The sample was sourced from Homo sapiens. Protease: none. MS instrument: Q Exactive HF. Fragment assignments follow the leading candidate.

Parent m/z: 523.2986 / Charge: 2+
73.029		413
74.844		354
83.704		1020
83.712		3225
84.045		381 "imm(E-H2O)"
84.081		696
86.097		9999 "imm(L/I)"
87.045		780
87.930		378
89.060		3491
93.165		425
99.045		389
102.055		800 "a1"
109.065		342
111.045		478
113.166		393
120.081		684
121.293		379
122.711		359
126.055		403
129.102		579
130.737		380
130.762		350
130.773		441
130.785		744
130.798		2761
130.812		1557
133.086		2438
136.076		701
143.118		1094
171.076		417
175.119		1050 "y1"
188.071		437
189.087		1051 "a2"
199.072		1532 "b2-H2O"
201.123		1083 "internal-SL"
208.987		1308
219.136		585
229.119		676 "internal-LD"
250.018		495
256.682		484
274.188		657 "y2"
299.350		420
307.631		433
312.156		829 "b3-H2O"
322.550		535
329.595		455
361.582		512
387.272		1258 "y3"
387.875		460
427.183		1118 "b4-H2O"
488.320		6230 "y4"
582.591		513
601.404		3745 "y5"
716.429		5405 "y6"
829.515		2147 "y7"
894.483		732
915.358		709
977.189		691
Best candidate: ESLDITIVR
Match probability: 0.99
Molecular formula: C45H80N12O16 | Theoretical neutral mass: 1044.5815 Da | Precursor mass error: +1.1 ppm | Explained intensity: 52% | Bonds covered: 7 of 8 | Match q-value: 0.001 | Protein match: Rho family-interacting cell polarization regulator 2 (RIPOR2, Q9Y4F9) | Residues: 739-747 | Taxon: Homo sapiens | Precursor neutral mass: 1044.583 Da